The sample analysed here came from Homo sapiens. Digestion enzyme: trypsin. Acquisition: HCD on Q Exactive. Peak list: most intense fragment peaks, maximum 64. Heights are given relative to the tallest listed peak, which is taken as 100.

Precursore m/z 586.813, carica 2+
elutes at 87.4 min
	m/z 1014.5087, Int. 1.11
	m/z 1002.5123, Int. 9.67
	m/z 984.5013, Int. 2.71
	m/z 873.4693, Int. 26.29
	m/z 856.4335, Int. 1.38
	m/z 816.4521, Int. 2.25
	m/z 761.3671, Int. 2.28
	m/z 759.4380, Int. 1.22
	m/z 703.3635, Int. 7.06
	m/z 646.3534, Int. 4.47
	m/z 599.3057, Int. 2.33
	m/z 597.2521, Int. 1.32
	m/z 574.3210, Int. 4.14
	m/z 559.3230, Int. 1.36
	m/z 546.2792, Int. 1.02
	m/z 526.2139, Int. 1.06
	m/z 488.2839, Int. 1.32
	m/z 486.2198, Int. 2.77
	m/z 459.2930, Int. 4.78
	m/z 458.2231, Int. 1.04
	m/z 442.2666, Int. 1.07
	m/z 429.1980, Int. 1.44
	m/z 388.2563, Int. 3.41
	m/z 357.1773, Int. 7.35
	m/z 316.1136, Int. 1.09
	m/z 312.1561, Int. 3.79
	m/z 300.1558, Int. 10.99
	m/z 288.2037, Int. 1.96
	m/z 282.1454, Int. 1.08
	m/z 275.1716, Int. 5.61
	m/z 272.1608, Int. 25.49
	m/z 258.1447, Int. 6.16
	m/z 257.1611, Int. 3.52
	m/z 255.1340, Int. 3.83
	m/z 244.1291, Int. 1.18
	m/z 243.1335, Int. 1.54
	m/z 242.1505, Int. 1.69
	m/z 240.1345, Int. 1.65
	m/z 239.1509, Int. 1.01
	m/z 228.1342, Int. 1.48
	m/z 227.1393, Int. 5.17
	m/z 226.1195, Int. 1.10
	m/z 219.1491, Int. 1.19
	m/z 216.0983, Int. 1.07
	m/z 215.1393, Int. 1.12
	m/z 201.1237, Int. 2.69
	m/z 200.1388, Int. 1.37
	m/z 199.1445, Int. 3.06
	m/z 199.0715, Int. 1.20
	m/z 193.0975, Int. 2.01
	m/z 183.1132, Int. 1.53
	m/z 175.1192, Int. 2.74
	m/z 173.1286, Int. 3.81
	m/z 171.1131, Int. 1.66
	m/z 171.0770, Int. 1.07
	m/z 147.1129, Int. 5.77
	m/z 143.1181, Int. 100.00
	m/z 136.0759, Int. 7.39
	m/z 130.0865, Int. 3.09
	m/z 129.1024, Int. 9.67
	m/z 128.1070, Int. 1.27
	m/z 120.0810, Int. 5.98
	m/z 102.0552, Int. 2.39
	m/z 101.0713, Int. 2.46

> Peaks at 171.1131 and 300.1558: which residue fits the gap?
With a residue mass of 129.0426, glutamate (E) matches the gap of 129.0427.

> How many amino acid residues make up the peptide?
It contains 10 residues.

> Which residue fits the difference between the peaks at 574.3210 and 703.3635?
The gap equals 129.0425 and corresponds to glutamate (E), which has a residue mass of 129.0426.

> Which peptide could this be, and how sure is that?
[Carbamidomethyl]-LEGLEDALQK
Reliability: fairly high

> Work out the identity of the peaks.
Imm-Q = 101.0713, Imm-E = 102.0552, y1-H2O = 129.1024, y1-NH3 = 130.0865, a1 = 143.1181, y1 = 147.1129, b1 = 171.1131, int(LE-CO) = 215.1393, int(LQ) = 242.1505, int(LE) = 243.1335, y2-H2O = 257.1611, y2-NH3 = 258.1447, a2 = 272.1608, y2 = 275.1716, b2-H2O = 282.1454, b2 = 300.1558, int(EDA) = 316.1136, b3 = 357.1773, y3 = 388.2563, int(EGLE) = 429.1980, y4-NH3 = 442.2666, y4 = 459.2930, y5 = 574.3210, b5 = 599.3057, y6 = 703.3635, y7 = 816.4521, y8 = 873.4693, y9-H2O = 984.5013, y9 = 1002.5123

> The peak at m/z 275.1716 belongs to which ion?
The ion y2 accounts for m/z 275.1716: the last 2 residues (QK), charge 1+.